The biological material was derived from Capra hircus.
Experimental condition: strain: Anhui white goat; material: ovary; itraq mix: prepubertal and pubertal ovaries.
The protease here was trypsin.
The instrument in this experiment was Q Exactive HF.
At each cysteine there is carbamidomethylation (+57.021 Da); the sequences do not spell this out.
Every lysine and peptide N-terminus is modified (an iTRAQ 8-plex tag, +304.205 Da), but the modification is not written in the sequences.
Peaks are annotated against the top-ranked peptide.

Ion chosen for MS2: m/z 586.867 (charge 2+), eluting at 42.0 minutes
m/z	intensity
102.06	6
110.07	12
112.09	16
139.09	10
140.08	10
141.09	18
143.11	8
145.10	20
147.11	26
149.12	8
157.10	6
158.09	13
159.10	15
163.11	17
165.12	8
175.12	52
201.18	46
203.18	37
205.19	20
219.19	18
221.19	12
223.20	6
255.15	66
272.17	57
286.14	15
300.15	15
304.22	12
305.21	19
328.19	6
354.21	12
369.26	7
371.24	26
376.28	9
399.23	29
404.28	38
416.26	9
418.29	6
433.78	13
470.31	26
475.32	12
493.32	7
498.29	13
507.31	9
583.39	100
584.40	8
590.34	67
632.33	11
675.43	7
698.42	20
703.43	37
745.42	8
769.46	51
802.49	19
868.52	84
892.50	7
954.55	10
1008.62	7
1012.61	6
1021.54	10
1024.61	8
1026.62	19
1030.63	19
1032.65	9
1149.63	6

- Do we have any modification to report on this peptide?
  Nope.

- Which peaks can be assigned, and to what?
  R-17 immonium 112.09, y1-17 158.09, y1 175.12, y2-17 255.15, y2 272.17, internal ADI 300.15, internal DIV 328.19, y3-17 354.21, y3 371.24, a1 376.28, internal ADIV 399.23, b1 404.28, y4 470.31, b2 475.32, y5 583.39, b3 590.34, a4 675.43, y6 698.42, b4 703.43, y7 769.46, b5 802.49

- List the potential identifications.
  - VADIVVPR 0.99